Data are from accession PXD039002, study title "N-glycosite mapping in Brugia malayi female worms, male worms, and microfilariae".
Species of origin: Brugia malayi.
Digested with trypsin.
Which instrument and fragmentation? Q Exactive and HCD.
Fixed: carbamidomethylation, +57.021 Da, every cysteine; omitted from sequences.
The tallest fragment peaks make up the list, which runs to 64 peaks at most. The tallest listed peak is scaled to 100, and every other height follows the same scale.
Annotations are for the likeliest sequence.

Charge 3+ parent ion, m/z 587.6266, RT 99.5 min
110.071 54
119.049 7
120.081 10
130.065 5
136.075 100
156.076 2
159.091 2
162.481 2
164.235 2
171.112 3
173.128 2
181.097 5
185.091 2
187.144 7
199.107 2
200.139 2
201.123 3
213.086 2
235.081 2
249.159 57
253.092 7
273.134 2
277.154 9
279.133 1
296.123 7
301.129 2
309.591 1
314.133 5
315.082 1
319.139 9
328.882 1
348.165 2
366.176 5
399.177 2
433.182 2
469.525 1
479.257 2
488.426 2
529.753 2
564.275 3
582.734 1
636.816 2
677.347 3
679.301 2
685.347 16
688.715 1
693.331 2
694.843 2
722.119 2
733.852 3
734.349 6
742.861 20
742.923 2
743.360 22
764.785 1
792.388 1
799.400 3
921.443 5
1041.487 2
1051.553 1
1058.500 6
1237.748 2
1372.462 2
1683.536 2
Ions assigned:
319.14 → y2 +HY
433.18 → y3 +N
693.33 → y5 +LF
921.44 → y7 +DL
1058.50 → y8 +H
529.75 → y8++
636.82 → y10++ +TL
685.35 → y11++ +P
742.86 → y12++ +D
799.40 → y13++ +I
277.15 → b2 +YI
301.13 → y2-H2O
733.85 → y12-H2O++
734.35 → y12-NH3++
249.16 → a2
171.11 → internal-PT-CO
181.10 → internal-PT-H2O
185.09 → internal-DP-CO
199.11 → internal-PT
213.09 → internal-DP
253.09 → internal-HD
296.12 → internal-DPT-H2O
314.13 → internal-DPT
366.18 → internal-LHD
399.18 → internal-FNH
479.26 → internal-LHDL
564.28 → internal-PTLHD
110.07 → immonium H
120.08 → immonium F
136.08 → immonium Y
743.36 → y12++ isotope
Proposed peptides:
1) YIDPTLHDLLFNHY	firm, 99%
Modifications: none; Theoretical neutral mass: 1759.8570 Da; Backbone bonds with an ion: 9 of 13; Protein's organism: Brugia malayi; Peptide ends: one end was not made by the enzyme